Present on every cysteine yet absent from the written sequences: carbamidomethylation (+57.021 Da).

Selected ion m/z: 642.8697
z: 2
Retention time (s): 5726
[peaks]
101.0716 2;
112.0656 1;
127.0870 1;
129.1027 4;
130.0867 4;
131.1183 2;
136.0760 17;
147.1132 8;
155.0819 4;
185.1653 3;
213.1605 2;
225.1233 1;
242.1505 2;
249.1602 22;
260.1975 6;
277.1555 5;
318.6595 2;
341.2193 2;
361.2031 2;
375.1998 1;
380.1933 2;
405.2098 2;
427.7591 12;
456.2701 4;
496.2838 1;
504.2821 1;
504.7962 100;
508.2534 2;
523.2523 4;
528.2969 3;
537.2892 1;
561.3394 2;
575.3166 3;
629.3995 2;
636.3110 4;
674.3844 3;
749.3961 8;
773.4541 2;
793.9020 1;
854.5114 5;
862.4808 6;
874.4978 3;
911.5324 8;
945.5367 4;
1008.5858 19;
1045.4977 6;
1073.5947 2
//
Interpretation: YLPGPQQQIIK
Match confidence: 99%
PTMs: none
Molecular formula: C60H97N15O16
Share of listed intensity explained: 79%
Bonds covered: 7 of 10
Observed mass: 1283.725 Da
Stretches of unproven order: P5-Q6, Q7-I9
Annotated peaks:
101.0716: imm(Q)
127.0870: internal PG-CO
129.1027: y1-H2O
130.0867: y1-NH3
136.0760: imm(Y)
147.1132: y1
155.0819: internal PG
242.1505: internal QI
249.1602: a2
260.1975: y2
277.1555: b2
380.1933: internal PGPQ
427.7591: y7^2
456.2701: y8^2
496.2838: y9-NH3^2
504.7962: y9^2
508.2534: internal PGPQQ
561.3394: y10^2
629.3995: y5
636.3110: internal PGPQQQ
854.5114: y7
911.5324: y8
1008.5858: y9
Probable co-eluting peptide: VLQATVVAVGSGGK, charge 2, m/z 643.38; its peaks: b2 213.1605, b3 341.2193, y5 405.2098, y6 504.2821, y7 575.3166, y8 674.3844, y9 773.4541, y10 874.4978, y11 945.5367, y12 1073.5947

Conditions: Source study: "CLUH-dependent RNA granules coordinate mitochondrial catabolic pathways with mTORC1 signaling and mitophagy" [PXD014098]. The biological material was derived from Mus musculus. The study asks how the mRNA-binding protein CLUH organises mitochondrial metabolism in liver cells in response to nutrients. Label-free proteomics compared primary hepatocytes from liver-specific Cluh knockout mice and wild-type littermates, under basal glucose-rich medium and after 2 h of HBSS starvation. The proteins had been digested by trypsin. MS instrument: Q Exactive | fragmentation: HCD.